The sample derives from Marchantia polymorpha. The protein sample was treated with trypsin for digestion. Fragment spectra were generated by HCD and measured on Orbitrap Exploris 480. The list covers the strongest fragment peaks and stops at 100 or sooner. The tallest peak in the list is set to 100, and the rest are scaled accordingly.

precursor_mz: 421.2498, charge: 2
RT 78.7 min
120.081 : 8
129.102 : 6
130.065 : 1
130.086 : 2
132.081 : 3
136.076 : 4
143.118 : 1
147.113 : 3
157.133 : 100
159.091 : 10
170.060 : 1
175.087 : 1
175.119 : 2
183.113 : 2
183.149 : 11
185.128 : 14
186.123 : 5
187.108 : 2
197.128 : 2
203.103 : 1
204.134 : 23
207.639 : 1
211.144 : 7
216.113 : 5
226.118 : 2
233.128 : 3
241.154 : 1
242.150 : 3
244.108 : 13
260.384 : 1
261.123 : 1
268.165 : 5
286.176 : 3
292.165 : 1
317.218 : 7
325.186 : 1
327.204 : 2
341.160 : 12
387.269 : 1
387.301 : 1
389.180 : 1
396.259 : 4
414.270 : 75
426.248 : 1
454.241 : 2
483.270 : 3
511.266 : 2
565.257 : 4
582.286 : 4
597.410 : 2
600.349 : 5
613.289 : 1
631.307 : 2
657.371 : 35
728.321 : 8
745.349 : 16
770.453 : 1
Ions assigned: y1 = 147.11, y2 = 204.13, y3 = 317.22, y4 = 414.27, y4(2+) = 207.64, y5 = 600.35, y6 = 657.37, y7 = 770.45, b2 = 185.13, b3 = 242.15, y1-H2O = 129.10, y1-NH3 = 130.09, y2-H2O = 186.12, y2-NH3 = 187.11, y4-H2O = 396.26, y5-NH3(2+) = 292.17, a2 = 157.13, internal PL-CO = 183.15, internal PL = 211.14, internal GW-CO = 216.11, internal GW = 244.11, internal PLG = 268.17, internal GWP = 341.16, internal IGWP = 454.24, imm. W = 159.09
Candidates, best first:
1. AIGWPLGK	confident
Elemental formula: C41H64N10O9; Monoisotopic mass: 840.4858 Da; Intensity explained: 80%